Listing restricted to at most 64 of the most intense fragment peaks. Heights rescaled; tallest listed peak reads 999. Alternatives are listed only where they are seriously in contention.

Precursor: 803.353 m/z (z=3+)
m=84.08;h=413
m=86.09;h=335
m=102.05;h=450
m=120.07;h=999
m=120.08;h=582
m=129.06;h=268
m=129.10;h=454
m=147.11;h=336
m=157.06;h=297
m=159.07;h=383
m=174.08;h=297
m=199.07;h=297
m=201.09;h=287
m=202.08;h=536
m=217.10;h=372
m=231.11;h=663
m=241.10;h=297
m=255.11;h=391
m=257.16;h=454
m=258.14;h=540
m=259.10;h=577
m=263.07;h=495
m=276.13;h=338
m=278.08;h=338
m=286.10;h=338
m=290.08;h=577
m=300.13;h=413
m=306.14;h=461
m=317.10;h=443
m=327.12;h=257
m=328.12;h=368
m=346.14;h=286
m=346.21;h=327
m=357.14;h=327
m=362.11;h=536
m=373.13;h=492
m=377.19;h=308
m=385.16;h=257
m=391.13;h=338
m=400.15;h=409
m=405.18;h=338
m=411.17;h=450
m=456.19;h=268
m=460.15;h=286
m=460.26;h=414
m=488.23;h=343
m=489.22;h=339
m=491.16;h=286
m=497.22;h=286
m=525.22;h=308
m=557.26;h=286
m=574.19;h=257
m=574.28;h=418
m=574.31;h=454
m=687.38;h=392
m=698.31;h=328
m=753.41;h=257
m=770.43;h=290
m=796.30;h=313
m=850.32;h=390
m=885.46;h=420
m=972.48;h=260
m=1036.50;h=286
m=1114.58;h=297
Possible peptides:
1) NSC(cam)ETFGAEFSAASDM(ox)INNAQK	uncertain, 45%
2) NSC(cam)ETFGAEFSAASDM(ox)LNNAQK	uncertain, 45%
Marked peaks (top candidate): 120.08 imm. F, 258.14 y2-NH3, 202.08 b2, 362.11 b3, 306.14 internal TFG, 129.10 y1-H2O, 257.16 y2-H2O, 102.05 imm. E, 574.28 y5, 460.26 y4, 300.13 internal NNA, 687.38 y6, 850.32 b8-NH3, 489.22 internal M(ox)INN, 276.13 internal FGA, 391.13 internal C(cam)ET, 405.18 internal FGAE, 147.11 y1, 698.31 y13-NH3^2+, 346.21 y3, 796.30 b7, 377.19 internal TFGA, 174.08 a2, 491.16 b4, 557.26 y5-NH3, 1036.50 y9, 972.48 y9-CH4SO, 574.19 b5-H2O

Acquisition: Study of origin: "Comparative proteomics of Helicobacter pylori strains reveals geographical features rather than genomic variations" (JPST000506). Recorded for this sample: organism: Helicobacter pylori. The protease used was trypsin.